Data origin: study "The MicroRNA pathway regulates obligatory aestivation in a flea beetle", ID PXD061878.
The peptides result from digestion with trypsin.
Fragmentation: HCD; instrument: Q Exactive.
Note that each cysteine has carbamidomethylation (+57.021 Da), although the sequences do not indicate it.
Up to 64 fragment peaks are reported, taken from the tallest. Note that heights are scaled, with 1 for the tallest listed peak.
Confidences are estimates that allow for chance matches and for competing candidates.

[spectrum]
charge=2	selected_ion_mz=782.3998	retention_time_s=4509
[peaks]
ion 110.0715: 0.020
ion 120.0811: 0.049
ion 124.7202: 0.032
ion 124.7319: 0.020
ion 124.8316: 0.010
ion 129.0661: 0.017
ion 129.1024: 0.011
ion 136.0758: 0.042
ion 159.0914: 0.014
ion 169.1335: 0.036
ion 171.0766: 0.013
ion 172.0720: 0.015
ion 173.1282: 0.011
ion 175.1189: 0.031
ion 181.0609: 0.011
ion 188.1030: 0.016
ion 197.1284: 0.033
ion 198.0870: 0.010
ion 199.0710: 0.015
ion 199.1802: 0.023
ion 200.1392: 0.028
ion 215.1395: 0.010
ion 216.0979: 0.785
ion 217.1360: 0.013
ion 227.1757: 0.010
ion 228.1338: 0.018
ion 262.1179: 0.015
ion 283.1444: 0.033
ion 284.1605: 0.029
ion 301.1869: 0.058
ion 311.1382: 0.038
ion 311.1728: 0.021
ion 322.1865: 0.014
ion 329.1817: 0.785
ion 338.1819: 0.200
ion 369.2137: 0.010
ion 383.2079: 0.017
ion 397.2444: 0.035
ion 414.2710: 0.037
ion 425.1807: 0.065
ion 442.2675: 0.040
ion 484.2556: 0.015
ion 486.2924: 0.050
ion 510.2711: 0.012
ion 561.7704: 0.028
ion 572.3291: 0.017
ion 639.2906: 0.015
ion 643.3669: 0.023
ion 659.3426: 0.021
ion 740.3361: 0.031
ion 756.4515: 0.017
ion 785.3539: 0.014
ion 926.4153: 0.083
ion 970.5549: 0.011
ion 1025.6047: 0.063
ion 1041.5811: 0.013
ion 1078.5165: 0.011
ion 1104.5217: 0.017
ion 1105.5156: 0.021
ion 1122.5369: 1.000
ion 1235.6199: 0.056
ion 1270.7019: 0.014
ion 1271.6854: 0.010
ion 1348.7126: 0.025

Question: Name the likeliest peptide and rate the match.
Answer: TNLIPVWTWDYR
Probability: 0.99
Next best: none

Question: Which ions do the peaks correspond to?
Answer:
* 136.0758 = immonium Y
* 159.0914 = immonium W
* 169.1335 = int(PV-CO)
* 175.1189 = y1
* 188.1030 = a2
* 197.1284 = int(PV)
* 198.0870 = b2-H2O
* 199.0710 = b2-NH3
* 199.1802 = int(LI-CO)
* 200.1392 = int(NL-CO)
* 216.0979 = b2
* 227.1757 = int(LI)
* 228.1338 = int(NL)
* 301.1869 = a3
* 311.1728 = b3-H2O
* 329.1817 = b3
* 338.1819 = y2
* 383.2079 = int(PVW)
* 414.2710 = a4
* 442.2675 = b4
* 484.2556 = int(PVWT)
* 561.7704 = y8^2
* 639.2906 = y4
* 740.3361 = y5
* 926.4153 = y6
* 1104.5217 = y8-H2O
* 1105.5156 = y8-NH3
* 1122.5369 = y8
* 1235.6199 = y9
* 1348.7126 = y10

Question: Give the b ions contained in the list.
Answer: b2, b3 and b4.